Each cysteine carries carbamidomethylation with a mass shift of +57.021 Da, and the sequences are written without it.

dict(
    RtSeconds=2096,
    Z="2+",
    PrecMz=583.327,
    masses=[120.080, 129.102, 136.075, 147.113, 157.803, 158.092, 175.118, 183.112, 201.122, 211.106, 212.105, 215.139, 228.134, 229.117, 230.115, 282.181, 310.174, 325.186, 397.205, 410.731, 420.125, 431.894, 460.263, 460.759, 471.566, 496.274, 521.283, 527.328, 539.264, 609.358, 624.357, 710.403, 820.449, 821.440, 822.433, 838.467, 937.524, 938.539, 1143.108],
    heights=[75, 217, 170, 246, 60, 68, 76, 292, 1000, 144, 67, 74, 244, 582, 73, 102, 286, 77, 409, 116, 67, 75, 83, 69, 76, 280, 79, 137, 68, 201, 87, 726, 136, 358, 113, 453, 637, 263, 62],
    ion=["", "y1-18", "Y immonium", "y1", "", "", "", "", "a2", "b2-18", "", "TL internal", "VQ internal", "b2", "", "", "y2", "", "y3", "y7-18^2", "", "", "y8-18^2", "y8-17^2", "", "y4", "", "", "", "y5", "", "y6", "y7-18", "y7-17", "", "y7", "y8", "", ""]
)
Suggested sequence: EVVQTLVSYK
Confidence: 0.99
Other possibilities: n/a
Share of listed intensity explained: 77%
Backbone bonds with an ion: 8 of 9
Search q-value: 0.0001
Observed mass: 1164.639 Da
Order not fixed by the main ion series: E1-V2

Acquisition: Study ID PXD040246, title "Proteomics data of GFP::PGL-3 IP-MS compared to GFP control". The sample originates from Caenorhabditis elegans. Conditions of this sample: material: embryos; treatment: heat stress (26 °C); extract: GFP-Trap immunoprecipitation. Enzyme: trypsin. How were the spectra acquired? On Orbitrap Exploris 480, using HCD.